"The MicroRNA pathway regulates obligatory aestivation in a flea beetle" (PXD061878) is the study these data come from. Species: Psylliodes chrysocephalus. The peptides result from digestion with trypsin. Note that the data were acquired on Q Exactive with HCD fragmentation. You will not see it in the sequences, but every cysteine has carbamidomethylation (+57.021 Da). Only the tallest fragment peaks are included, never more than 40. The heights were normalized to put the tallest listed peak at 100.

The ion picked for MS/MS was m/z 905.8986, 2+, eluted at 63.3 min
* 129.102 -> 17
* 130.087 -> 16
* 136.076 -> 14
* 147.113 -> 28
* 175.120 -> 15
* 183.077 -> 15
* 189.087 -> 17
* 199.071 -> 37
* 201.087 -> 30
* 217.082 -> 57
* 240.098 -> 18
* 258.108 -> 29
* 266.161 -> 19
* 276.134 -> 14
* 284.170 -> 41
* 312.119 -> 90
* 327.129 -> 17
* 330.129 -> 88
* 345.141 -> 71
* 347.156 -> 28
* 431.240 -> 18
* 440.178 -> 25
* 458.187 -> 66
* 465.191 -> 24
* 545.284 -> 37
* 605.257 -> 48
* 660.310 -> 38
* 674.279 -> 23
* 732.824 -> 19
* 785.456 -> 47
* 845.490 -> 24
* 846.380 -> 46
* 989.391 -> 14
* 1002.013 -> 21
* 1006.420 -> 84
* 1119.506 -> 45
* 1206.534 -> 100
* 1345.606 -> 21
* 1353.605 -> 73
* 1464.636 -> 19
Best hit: [Acetyl]-ASEQFSLCWDNFHK [99%]
Calculated monoisotopic mass: 1809.7781 Da
Mass error: +2.5 ppm
Share of listed intensity explained: 83%
Backbone bonds with an ion: 11 of 13
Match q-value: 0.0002
Taxon: Psylliodes chrysocephalus
Precursor neutral mass: 1809.783 Da
Order taken from the database: A1-S2, C8-W9
Labelled peaks:
* 129.102 -> 17 "y1-H2O"
* 130.087 -> 16 "y1-NH3"
* 136.076 -> 14 "?"
* 147.113 -> 28 "y1"
* 175.120 -> 15 "?"
* 183.077 -> 15 "b2-H2O"
* 189.087 -> 17 "SE-CO internal"
* 199.071 -> 37 "SE-H2O internal"
* 201.087 -> 30 "b2"
* 217.082 -> 57 "SE internal"
* 240.098 -> 18 "EQ-H2O internal"
* 258.108 -> 29 "EQ internal"
* 266.161 -> 19 "y2-H2O"
* 276.134 -> 14 "QF internal"
* 284.170 -> 41 "y2"
* 312.119 -> 90 "b3-H2O"
* 327.129 -> 17 "SEQ-H2O internal"
* 330.129 -> 88 "b3"
* 345.141 -> 71 "SEQ internal"
* 347.156 -> 28 "?"
* 431.240 -> 18 "y3"
* 440.178 -> 25 "b4-H2O"
* 458.187 -> 66 "b4"
* 465.191 -> 24 "?"
* 545.284 -> 37 "y4"
* 605.257 -> 48 "b5"
* 660.310 -> 38 "y5"
* 674.279 -> 23 "b6-H2O"
* 732.824 -> 19 "y11-NH3²⁺"
* 785.456 -> 47 "?"
* 845.490 -> 24 "?"
* 846.380 -> 46 "?"
* 989.391 -> 14 "y7-NH3"
* 1002.013 -> 21 "?"
* 1006.420 -> 84 "y7"
* 1119.506 -> 45 "y8"
* 1206.534 -> 100 "y9"
* 1345.606 -> 21 "?"
* 1353.605 -> 73 "y10"
* 1464.636 -> 19 "y11-NH3"